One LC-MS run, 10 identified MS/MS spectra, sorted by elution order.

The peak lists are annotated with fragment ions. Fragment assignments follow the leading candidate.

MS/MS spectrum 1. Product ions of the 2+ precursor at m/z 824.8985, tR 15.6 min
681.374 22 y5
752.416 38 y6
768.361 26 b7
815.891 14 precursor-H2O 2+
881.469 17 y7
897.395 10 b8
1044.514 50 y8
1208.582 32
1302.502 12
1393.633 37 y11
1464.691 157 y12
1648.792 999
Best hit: IAAGEYYEAHQQLR (0.90)

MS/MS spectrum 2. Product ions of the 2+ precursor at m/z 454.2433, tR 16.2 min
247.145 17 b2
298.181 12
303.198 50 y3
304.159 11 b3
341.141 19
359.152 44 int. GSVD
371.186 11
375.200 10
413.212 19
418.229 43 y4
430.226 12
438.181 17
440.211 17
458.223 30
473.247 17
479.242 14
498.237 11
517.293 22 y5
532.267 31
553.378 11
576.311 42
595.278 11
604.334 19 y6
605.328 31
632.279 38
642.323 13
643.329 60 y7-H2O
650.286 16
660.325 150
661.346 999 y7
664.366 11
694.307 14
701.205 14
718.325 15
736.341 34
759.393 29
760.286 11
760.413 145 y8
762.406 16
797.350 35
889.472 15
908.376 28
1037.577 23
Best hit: FVGSVDVGK (0.99)

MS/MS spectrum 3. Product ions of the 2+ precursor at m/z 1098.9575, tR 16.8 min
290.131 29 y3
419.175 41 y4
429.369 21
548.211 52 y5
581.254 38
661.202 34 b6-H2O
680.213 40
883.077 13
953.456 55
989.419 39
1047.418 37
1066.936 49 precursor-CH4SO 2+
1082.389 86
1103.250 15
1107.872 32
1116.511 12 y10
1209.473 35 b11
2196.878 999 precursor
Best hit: DAEM(ox)TDAETTKPDEVEEPSS (0.90)

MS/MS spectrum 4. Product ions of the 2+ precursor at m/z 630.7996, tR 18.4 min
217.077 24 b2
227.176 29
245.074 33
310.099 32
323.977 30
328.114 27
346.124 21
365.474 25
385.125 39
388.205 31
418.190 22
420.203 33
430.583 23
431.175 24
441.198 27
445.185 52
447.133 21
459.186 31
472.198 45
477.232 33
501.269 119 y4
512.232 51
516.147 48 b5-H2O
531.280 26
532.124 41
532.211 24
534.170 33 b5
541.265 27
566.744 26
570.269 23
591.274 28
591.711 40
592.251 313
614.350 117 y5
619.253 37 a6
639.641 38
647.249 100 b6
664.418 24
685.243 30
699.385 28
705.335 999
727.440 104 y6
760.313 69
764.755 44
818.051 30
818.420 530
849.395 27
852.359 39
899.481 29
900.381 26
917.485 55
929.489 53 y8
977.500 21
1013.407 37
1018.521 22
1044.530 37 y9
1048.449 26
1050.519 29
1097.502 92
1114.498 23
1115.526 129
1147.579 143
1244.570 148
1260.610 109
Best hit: SEDSDILPTQR (0.90)

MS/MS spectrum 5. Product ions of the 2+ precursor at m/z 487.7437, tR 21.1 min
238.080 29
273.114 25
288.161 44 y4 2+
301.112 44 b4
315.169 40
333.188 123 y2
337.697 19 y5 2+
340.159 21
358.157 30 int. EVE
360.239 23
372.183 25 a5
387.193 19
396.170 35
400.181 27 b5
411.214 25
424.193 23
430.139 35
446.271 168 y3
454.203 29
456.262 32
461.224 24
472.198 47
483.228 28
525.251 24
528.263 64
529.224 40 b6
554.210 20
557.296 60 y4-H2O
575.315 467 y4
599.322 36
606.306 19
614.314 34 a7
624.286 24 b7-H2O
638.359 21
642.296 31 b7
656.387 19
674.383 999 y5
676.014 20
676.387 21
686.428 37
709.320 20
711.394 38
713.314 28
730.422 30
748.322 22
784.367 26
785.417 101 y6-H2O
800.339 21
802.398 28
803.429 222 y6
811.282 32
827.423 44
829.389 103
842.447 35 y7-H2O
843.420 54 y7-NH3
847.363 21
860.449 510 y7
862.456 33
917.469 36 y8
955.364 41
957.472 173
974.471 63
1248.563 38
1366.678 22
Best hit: GGGEVEIWK (0.99)

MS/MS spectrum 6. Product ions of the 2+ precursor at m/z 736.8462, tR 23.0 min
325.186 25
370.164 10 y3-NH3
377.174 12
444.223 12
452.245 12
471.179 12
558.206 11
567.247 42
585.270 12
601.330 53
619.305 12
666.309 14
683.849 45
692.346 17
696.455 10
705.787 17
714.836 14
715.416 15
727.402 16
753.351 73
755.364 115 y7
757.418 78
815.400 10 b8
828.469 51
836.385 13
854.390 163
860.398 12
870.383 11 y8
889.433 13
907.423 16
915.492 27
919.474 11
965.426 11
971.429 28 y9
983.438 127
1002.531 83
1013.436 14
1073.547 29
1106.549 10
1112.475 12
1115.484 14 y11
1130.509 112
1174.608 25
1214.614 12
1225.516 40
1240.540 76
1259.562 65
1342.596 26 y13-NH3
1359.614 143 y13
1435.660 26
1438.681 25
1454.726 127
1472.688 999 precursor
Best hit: LPFGSTDPSPSPDR (0.90)

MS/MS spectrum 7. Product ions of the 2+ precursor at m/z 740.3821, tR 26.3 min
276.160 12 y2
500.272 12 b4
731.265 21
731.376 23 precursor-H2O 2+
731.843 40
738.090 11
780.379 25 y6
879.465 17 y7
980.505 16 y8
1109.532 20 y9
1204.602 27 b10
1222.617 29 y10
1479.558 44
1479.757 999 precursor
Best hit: KELETVFLEDTR (0.90)

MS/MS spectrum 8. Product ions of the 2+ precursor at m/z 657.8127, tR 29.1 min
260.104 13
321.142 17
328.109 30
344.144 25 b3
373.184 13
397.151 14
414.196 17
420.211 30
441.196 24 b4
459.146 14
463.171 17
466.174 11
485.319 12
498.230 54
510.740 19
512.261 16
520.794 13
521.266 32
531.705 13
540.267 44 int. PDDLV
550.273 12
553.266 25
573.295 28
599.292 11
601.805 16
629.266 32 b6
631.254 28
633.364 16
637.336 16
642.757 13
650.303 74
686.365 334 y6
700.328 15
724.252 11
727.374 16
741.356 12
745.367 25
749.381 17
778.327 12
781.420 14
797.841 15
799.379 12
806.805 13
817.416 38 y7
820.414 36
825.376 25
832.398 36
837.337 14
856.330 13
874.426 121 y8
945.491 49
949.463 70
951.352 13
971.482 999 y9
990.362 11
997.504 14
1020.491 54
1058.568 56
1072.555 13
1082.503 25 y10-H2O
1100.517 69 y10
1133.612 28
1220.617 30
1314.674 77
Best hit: DVEPGMPDDLVK (0.90)

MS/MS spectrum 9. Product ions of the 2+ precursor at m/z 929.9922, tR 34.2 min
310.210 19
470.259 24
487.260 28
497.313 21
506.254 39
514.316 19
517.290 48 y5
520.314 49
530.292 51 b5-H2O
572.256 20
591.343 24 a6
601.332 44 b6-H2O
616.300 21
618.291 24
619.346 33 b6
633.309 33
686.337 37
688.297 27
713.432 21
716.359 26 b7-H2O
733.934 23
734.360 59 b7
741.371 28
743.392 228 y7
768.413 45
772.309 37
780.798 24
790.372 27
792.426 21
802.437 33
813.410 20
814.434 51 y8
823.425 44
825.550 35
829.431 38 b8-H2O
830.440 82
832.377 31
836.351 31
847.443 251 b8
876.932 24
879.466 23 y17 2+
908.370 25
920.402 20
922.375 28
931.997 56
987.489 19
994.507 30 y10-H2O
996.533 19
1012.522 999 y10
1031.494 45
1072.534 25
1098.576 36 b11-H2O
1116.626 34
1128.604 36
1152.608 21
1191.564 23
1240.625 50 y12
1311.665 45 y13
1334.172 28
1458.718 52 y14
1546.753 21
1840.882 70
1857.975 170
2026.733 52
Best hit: TIVSFADLPTAPEPSSVK (0.90)

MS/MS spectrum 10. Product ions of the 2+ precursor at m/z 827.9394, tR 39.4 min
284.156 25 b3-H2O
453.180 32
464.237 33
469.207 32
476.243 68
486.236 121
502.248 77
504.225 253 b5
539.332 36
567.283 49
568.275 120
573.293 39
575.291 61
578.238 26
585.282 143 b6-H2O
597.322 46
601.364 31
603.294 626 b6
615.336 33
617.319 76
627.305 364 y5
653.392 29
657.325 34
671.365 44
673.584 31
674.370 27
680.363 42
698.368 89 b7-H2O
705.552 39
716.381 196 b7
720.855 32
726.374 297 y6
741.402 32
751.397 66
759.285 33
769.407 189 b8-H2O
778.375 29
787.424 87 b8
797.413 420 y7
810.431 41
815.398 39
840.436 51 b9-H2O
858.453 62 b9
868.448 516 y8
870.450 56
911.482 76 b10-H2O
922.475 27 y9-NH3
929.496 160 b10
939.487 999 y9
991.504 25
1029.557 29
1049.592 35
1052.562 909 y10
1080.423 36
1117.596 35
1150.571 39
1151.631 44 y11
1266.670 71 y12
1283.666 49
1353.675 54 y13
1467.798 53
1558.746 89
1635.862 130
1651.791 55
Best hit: TSLSDVIAAAVYTSTR (0.90)

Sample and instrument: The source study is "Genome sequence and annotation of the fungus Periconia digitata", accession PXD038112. Organism: Periconia digitata. Proteomic data were generated to support genome annotation of the fungus Periconia digitata, grown in several liquid media. Mycelium proteins were extracted sequentially with different buffers and analysed by LC-MS/MS. Sample details: strain: Y3 (CNCM I-4278); material: mycelium. Protease for the digest: trypsin. Instrument used: timsTOF Pro.